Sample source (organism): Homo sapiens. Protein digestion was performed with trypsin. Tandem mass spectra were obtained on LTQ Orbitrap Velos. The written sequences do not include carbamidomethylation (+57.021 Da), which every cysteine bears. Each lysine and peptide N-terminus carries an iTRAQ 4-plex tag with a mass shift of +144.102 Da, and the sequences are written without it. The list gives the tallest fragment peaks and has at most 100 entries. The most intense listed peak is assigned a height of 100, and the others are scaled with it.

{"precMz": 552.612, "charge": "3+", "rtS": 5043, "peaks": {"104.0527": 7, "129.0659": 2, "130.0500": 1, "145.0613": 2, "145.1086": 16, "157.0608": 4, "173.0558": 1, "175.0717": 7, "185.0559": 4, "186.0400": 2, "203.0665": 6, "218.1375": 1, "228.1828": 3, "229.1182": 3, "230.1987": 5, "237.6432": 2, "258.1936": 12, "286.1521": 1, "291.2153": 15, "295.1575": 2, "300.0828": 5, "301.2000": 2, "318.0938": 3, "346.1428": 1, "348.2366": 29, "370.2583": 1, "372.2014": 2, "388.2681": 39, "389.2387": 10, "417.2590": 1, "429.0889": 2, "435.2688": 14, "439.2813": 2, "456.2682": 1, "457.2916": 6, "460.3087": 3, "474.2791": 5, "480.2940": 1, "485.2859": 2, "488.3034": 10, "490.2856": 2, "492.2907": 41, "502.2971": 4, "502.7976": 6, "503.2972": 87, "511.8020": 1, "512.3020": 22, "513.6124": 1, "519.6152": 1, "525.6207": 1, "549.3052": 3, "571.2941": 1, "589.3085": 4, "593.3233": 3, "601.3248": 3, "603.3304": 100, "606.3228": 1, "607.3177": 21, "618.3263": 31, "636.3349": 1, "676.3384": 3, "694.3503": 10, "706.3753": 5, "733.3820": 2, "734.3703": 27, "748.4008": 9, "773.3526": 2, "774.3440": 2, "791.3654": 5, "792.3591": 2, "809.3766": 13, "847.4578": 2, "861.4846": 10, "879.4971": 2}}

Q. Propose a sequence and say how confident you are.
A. IMVDMLDSDGSGK
Assignment confidence: 0.99

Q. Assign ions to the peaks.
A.
* 104.0527 = immonium M
* 145.0613 = GS internal
* 145.1086 = cleaved tag
* 173.0558 = DG internal
* 175.0717 = DS-CO internal
* 185.0559 = DS-H2O internal
* 203.0665 = DS internal
* 218.1375 = y3++
* 229.1182 = LD internal
* 230.1987 = a1+
* 237.6432 = y4-H2O++
* 258.1936 = b1+
* 291.2153 = y1+
* 295.1575 = y5-H2O++
* 300.0828 = DSD-H2O internal
* 318.0938 = DSD internal
* 346.1428 = MVD internal
* 348.2366 = y2+
* 389.2387 = b2+
* 417.2590 = y3-H2O+
* 435.2688 = y3+
* 460.3087 = a3+
* 474.2791 = y4-H2O+
* 488.3034 = b3+
* 492.2907 = y4+
* 589.3085 = y5-H2O+
* 603.3304 = b4+
* 607.3177 = y5+
* 676.3384 = y6-H2O+
* 694.3503 = y6+
* 706.3753 = a5+
* 734.3703 = b5+
* 791.3654 = y7-H2O+
* 792.3591 = y7-H2O+ isotope
* 809.3766 = y7+
* 847.4578 = b6+

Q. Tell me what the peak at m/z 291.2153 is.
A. You are looking at y1+ at m/z 291.2153, which corresponds to the last residue (K), charge 1+.

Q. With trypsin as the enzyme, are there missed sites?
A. No.